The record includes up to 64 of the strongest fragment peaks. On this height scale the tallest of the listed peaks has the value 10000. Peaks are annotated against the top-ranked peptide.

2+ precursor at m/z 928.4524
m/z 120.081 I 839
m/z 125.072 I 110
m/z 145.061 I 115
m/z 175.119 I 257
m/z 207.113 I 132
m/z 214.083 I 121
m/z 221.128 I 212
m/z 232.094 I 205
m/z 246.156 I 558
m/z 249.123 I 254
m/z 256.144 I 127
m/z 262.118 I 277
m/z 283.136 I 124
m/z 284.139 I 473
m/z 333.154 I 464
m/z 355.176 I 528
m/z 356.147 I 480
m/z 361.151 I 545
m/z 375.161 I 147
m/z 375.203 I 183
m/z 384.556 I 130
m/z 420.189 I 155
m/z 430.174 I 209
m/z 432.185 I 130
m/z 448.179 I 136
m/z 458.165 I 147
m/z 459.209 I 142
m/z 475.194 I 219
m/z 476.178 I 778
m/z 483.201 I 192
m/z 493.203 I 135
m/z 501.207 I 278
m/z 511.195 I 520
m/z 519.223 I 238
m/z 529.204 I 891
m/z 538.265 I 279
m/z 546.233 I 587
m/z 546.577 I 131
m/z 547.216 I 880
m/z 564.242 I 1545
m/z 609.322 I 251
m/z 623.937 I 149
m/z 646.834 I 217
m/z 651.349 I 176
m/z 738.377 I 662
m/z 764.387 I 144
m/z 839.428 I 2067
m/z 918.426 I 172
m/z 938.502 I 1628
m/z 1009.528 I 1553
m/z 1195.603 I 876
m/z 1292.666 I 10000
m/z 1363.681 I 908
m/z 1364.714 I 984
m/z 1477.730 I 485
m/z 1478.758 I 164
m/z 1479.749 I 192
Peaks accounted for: 1292.666 -> y(11), 839.428 -> y(7), 938.502 -> y(8), 1009.528 -> y(9), 564.242 -> b(6), 1363.681 -> y(12), 547.216 -> b(6)-NH3, 1195.603 -> y(10), 120.081 -> imm. F, 476.178 -> b(5)-NH3, 738.377 -> y(6), 546.233 -> b(6)-H2O, 246.156 -> y(2), 361.151 -> b(4)-H2O, 355.176 -> internal APW, 1477.730 -> y(13), 284.139 -> internal PW, 333.154 -> internal FNA, 538.265 -> y(4), 262.118 -> internal FN, 175.119 -> y(1), 475.194 -> b(5)-H2O, 646.834 -> y(11)++, 232.094 -> b(3), 375.203 -> y(3), 651.349 -> y(5), 918.426 -> b(9), 420.189 -> internal SFNA, 493.203 -> b(5), 256.144 -> internal PW-CO, 214.083 -> b(3)-H2O, 145.061 -> b(2)
Peptide matches:
1. SGSFNAPWAVTSLYEAR, probability 0.99
Mods: none
Elemental formula: C84H122N22O26
Intensity explained: 81%
Protein: Cholinesterase (BCHE, P06276)
Location: 252-268
Protein's organism: Homo sapiens
Order taken from the database: S1-G2

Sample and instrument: Sample origin: Homo sapiens. The fragments were produced by HCD.